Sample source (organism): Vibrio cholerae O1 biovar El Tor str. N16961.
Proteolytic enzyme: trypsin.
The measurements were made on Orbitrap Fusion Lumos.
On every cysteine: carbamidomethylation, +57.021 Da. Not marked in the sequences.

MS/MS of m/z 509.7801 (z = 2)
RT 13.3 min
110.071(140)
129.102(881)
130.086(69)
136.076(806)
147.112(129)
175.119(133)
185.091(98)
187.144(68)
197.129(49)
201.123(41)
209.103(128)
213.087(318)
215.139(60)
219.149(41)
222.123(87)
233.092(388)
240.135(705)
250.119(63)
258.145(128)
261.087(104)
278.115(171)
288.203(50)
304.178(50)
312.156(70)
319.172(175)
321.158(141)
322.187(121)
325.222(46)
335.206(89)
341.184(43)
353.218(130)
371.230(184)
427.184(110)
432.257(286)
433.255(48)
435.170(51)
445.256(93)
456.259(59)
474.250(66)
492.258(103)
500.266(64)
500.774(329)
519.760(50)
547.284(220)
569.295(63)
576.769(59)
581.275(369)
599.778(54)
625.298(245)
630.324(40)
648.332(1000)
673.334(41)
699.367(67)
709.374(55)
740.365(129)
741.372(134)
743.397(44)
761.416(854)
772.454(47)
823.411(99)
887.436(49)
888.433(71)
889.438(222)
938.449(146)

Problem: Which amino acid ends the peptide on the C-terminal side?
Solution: Arginine, symbol R.

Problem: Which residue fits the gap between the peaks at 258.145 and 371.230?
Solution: A gap of 113.085 fits leucine or isoleucine (L/I), residue mass 113.084.

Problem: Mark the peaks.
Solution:
- y1, 175.119
- b2-H2O, 240.135
- b2, 258.145
- y3, 319.172
- b3-H2O, 353.218
- b3, 371.230
- y4, 432.257
- y8++, 445.256
- parent-H2O++, 500.774
- y5, 547.284
- b5-H2O, 569.295
- y6-H2O, 630.324
- y6, 648.332
- y7, 761.416

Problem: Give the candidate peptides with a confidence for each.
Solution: EKITDISGR, probability 99%

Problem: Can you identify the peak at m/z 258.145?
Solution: m/z 258.145: b2, the first 2 residues (EK), charge 1+.

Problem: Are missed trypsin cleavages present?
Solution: 1: after K2.